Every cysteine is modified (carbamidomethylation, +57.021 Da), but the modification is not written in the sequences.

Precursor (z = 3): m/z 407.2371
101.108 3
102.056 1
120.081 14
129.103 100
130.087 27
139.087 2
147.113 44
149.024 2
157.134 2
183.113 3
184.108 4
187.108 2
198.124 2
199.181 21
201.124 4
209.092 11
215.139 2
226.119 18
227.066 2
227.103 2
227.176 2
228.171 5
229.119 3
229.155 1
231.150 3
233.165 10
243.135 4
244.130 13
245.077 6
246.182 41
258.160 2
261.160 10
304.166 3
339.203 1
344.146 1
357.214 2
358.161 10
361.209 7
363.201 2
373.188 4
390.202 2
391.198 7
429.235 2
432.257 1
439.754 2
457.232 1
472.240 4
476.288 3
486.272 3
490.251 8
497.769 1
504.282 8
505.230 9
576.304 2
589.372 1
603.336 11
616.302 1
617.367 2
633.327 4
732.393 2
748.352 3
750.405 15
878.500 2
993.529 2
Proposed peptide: LLDKFLEDVK
Posterior probability: 0.99
Modifications: none
Calculated monoisotopic mass: 1218.6860 Da
Error: +2.8 ppm
Explained intensity: 83%
Cleavages seen: 8 of 9
Interpreted peaks: 147.11 (y(1)); 246.18 (y(2)); 361.21 (y(3)); 490.25 (y(4)); 603.34 (y(5)); 750.41 (y(6)); 878.50 (y(7)); 439.75 (y(7)(2+)); 993.53 (y(8)); 227.18 (b(2)); 617.37 (b(5)); 129.10 (y(1)-H2O); 130.09 (y(1)-NH3); 228.17 (y(2)-H2O); 229.16 (y(2)-NH3); 472.24 (y(4)-H2O); 732.39 (y(6)-H2O); 357.21 (b(6)-NH3(2+)); 199.18 (a(2)); 589.37 (a(5)); 201.12 (int. LD-CO); 215.14 (int. LE-CO); 227.07 (int. ED-H2O); 229.12 (int. LD); 233.17 (int. FL-CO); 243.14 (int. LE); 244.13 (int. DK); 245.08 (int. ED); 261.16 (int. FL); 344.15 (int. EDV); 358.16 (int. LED); 390.20 (int. FLE); 391.20 (int. DKF); 457.23 (int. LEDV); 504.28 (int. LDKF); 505.23 (int. FLED); 101.11 (immonium K); 102.06 (immonium E); 120.08 (immonium F)

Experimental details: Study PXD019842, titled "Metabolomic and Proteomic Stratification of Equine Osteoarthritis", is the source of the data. Taxon: Equus caballus. Sample conditions: material: synovial fluid; extract: native (no depletion). Digestion of the proteins employed trypsin. Spectrometer: Q Exactive.